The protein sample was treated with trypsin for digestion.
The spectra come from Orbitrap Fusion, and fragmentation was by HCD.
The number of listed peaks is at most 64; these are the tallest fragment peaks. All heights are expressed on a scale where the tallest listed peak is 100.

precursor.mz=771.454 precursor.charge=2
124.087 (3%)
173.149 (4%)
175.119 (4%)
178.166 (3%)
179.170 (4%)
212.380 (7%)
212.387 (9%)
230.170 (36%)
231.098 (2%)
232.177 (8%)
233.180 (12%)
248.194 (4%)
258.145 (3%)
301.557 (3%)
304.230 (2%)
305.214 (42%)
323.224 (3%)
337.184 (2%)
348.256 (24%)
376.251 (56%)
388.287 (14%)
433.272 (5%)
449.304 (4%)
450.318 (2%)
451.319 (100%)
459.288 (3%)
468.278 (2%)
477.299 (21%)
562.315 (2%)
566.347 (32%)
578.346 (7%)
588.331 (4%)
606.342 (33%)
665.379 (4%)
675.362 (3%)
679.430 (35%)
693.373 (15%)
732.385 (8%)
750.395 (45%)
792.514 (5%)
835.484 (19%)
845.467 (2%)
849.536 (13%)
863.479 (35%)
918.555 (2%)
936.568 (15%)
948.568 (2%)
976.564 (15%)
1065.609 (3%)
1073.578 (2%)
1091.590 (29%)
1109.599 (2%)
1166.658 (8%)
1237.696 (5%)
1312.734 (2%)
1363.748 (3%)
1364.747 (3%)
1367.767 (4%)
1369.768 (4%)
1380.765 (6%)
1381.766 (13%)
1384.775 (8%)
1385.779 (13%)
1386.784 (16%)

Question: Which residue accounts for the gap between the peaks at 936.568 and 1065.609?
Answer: Peak-to-peak difference 129.041; matches glutamate (E), residue mass 129.043.

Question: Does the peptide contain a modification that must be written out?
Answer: Yes, the peptide is modified: a TMTpro tag on the N-terminus and a TMTpro tag on K9.

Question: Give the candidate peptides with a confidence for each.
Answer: (+304.21)-ATESGILDK(+304.21)
Probability: 0.99
Other contenders: none found

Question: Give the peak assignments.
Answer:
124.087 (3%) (unknown)
173.149 (4%) (unknown)
175.119 (4%) (unknown)
178.166 (3%) (unknown)
179.170 (4%) (unknown)
212.380 (7%) (unknown)
212.387 (9%) (unknown)
230.170 (36%) (unknown)
231.098 (2%) (int. TE)
232.177 (8%) (unknown)
233.180 (12%) (unknown)
248.194 (4%) (unknown)
258.145 (3%) (int. SGI)
301.557 (3%) (unknown)
304.230 (2%) (unknown)
305.214 (42%) (whole tag)
323.224 (3%) (unknown)
337.184 (2%) (unknown)
348.256 (24%) (a1)
376.251 (56%) (b1)
388.287 (14%) (unknown)
433.272 (5%) (unknown)
449.304 (4%) (a2)
450.318 (2%) (unknown)
451.319 (100%) (y1)
459.288 (3%) (b2-H2O)
468.278 (2%) (unknown)
477.299 (21%) (b2)
562.315 (2%) (unknown)
566.347 (32%) (y2)
578.346 (7%) (a3)
588.331 (4%) (b3-H2O)
606.342 (33%) (b3)
665.379 (4%) (a4)
675.362 (3%) (b4-H2O)
679.430 (35%) (y3)
693.373 (15%) (b4)
732.385 (8%) (b5-H2O)
750.395 (45%) (b5)
792.514 (5%) (y4)
835.484 (19%) (a6)
845.467 (2%) (b6-H2O)
849.536 (13%) (y5)
863.479 (35%) (b6)
918.555 (2%) (y6-H2O)
936.568 (15%) (y6)
948.568 (2%) (a7)
976.564 (15%) (b7)
1065.609 (3%) (y7)
1073.578 (2%) (b8-H2O)
1091.590 (29%) (b8)
1109.599 (2%) (unknown)
1166.658 (8%) (y8)
1237.696 (5%) (unknown)
1312.734 (2%) (unknown)
1363.748 (3%) (unknown)
1364.747 (3%) (unknown)
1367.767 (4%) (unknown)
1369.768 (4%) (unknown)
1380.765 (6%) (unknown)
1381.766 (13%) (unknown)
1384.775 (8%) (unknown)
1385.779 (13%) (unknown)
1386.784 (16%) (unknown)

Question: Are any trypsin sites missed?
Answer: The peptide contains none.